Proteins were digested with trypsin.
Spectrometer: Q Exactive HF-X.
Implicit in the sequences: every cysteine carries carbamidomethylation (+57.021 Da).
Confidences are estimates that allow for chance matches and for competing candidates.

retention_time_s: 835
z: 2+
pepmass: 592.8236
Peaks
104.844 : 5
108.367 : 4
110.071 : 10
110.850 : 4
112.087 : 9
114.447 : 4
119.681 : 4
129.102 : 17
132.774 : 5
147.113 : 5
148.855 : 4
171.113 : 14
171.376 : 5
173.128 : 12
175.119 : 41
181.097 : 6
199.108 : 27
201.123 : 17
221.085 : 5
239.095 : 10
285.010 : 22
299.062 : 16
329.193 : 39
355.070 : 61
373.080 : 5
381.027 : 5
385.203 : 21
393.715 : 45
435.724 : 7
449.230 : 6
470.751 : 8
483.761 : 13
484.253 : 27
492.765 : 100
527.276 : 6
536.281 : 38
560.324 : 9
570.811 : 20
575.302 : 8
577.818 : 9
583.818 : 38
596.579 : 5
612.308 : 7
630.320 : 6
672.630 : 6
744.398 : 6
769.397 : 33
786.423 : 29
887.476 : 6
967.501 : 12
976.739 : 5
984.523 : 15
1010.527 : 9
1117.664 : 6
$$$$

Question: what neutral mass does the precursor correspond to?
Neutral mass: 1183.633 Da; formula: (m/z − 1.00728) × 2.

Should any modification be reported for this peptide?
No, there is none to report.

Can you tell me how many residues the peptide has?
10 amino acid residues.

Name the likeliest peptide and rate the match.
  LSPTPEQTRR (99%)

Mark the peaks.
y8++ at 492.765, y6++ at 393.715, y1+ at 175.119, y9++ at 536.281, p-H2O++ at 583.818, y6-NH3+ at 769.397, y6+ at 786.423, y8-NH3++ at 484.253, internal PT at 199.108, y6-NH3++ at 385.203, b2+ at 201.123, y8+ at 984.523, internal PT-CO at 171.113, y8-H2O++ at 483.761, a2+ at 173.128, y8-NH3+ at 967.501, immonium R-NH3 at 112.087, y4+ at 560.324, b9+ at 1010.527, y7-NH3++ at 435.724, internal PEQTR at 612.308, y7+ at 887.476, y9-H2O++ at 527.276, internal PT-H2O at 181.097

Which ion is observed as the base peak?
You are looking at y8++ at m/z 492.765, which corresponds to the last 8 residues (PTPEQTRR), charge 2+.

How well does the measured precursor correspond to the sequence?
Calculation gives m/z 592.8227, hence an error of +1.4 ppm.